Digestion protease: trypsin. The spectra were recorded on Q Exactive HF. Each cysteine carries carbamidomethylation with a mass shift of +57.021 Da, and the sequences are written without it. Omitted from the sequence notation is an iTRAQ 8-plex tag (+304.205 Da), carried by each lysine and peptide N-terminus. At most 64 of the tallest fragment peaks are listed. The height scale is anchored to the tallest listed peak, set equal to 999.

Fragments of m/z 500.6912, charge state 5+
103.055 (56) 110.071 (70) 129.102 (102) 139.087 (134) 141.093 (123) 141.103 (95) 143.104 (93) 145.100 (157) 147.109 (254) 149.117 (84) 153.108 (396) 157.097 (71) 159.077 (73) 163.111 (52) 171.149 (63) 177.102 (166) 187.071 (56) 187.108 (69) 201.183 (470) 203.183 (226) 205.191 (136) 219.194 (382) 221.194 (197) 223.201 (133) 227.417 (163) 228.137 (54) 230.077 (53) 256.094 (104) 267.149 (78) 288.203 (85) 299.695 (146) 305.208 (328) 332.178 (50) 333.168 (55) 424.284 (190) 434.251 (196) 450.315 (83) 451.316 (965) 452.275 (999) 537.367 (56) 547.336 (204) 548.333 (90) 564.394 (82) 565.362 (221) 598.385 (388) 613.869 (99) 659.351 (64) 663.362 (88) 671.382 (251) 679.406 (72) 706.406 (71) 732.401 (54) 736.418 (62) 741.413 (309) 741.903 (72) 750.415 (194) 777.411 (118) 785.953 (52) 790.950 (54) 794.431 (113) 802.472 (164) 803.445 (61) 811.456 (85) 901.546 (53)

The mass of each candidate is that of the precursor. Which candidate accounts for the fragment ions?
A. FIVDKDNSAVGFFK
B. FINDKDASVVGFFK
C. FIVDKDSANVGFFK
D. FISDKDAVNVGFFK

Final answer: B, FINDKDASVVGFFK. Looking at matched b and y ions, we get 7 for A, 12 for B, 7 for C and 7 for D.

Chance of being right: 99%
Assigned peaks: 451.316 -> y1; 598.385 -> y2; 299.695 -> y2 2+; 802.472 -> y4; 901.546 -> y5; 452.275 -> b1; 565.362 -> b2; 679.406 -> b3; 794.431 -> b4; 613.869 -> b5 2+; 671.382 -> b6 2+; 750.415 -> b8 2+; 777.411 -> b4-NH3; 741.413 -> b8-H2O 2+; 741.903 -> b8-NH3 2+; 790.950 -> b9-H2O 2+; 424.284 -> a1; 537.367 -> a2; 129.102 -> VG-CO internal; 157.097 -> VG internal; 159.077 -> AS internal; 187.071 -> DA internal; 187.108 -> SV internal; 230.077 -> ND internal; 548.333 -> DK internal; 663.362 -> DKD internal